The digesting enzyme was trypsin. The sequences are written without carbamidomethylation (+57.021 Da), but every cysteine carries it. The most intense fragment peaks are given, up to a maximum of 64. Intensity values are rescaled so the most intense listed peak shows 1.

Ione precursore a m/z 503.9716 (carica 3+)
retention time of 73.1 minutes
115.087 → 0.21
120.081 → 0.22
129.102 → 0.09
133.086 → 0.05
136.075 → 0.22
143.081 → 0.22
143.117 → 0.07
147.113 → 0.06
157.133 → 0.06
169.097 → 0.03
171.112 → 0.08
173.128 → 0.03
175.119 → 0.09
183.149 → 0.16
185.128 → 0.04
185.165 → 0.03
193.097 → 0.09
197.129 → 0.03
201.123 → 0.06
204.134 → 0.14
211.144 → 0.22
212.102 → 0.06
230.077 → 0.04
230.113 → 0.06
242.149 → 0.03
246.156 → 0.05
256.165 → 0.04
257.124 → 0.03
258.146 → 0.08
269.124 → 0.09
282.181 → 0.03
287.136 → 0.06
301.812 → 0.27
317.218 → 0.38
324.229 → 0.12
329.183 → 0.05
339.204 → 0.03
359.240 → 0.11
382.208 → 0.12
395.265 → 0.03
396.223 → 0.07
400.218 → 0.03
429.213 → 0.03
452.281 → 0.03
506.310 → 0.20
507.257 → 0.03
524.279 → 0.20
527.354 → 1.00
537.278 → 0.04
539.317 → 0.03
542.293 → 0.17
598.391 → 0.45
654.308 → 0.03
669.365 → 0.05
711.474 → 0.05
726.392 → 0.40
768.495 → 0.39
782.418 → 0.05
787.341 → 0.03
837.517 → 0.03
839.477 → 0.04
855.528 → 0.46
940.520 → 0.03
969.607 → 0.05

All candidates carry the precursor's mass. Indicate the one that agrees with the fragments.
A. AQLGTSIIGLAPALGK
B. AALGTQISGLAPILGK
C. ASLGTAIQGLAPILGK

Choice B (AALGTQISGLAPILGK).

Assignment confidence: near certain
Peak assignments:
* 147.113 = y1
* 204.134 = y2
* 317.218 = y3
* 527.354 = y5
* 598.391 = y6
* 711.474 = y7
* 768.495 = y8
* 855.528 = y9
* 143.081 = b2
* 256.165 = b3
* 542.293 = b6
* 129.102 = y1-18
* 837.517 = y9-18
* 396.223 = b5-18
* 524.279 = b6-18
* 115.087 = a2
* 143.117 = int LG-28
* 157.133 = int AL-28
* 169.097 = int AP
* 171.112 = int LG
* 173.128 = int IS-28
* 183.149 = int PI-28
* 185.128 = int AL
* 201.123 = int IS
* 211.144 = int PI
* 212.102 = int TQ-18
* 230.113 = int TQ
* 242.149 = int QI
* 258.146 = int ISG
* 269.124 = int GTQ-18
* 282.181 = int LAP
* 287.136 = int GTQ
* 324.229 = int PIL
* 329.183 = int QIS
* 339.204 = int GLAP
* 395.265 = int LAPI
* 400.218 = int LGTQ